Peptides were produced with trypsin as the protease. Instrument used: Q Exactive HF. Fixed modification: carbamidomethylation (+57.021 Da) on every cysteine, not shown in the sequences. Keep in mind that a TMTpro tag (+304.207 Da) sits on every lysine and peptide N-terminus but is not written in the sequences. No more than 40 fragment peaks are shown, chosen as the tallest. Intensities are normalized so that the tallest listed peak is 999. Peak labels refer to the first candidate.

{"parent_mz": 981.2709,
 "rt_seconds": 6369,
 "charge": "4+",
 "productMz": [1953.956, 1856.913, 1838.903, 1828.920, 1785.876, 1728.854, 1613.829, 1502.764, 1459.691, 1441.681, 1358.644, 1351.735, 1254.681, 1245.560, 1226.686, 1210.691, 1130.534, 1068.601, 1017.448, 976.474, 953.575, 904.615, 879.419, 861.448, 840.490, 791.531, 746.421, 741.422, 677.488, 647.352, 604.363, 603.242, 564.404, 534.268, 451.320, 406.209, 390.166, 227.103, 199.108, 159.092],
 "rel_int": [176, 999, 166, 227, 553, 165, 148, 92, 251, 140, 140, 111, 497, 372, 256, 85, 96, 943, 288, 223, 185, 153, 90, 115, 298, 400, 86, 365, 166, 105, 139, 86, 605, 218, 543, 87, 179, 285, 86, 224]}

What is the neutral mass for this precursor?
3921.054 Da, obtained as 4 × (m/z − 1.00728).

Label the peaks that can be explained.
451.320 -> y1, 564.404 -> y2, 677.488 -> y3, 791.531 -> y4, 904.615 -> y5, 604.363 -> b3, 741.422 -> b4, 840.490 -> b5, 953.575 -> b6, 1068.601 -> b7, 1254.681 -> b8, 1351.735 -> b9, 1613.829 -> b11, 1728.854 -> b12, 1785.876 -> b13, 1856.913 -> b14, 1953.956 -> b15, 1838.903 -> b14-18, 1226.686 -> a8, 1828.920 -> a14, 406.209 -> int(PPPN), 534.268 -> int(PPPNQ), 603.242 -> int(PFDDGA), 647.352 -> int(PPPNQI), 159.092 -> Imm-W

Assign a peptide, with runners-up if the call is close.
EGIHVLDWPFDDGAPPPNQIVDDWLNLLK
Confidence in the match: 0.99

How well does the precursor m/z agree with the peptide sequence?
theoretical_mz=981.2722; error=-1.4 ppm.

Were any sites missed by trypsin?
Missed sites: 0.